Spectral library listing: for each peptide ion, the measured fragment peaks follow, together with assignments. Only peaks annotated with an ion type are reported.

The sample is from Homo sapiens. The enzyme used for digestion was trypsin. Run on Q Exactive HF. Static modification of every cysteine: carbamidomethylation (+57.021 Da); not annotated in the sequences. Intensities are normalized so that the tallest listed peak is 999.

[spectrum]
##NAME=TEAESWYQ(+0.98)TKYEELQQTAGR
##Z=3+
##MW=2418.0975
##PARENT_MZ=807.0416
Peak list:
136.076: 371 (immonium Y);
159.093: 247 (immonium W);
175.119: 249 (y1);
201.087: 179 (EA internal);
203.103: 962 (a2);
231.098: 999 (b2);
274.119: 154 (SW internal);
302.135: 269 (b3);
404.227: 179 (y4);
532.285: 240 (y5);
660.344: 286 (y6);
773.431: 272 (y7);
858.419: 219 (y14++);
902.470: 274 (y8);
994.977: 228 (y16++);
1031.514: 367 (y9);
1095.023: 313 (y18++);
1194.579: 675 (y10);
1322.674: 207 (y11);
1423.722: 226 (y12);
1552.763: 165 (y13)
Estimated probability: 98%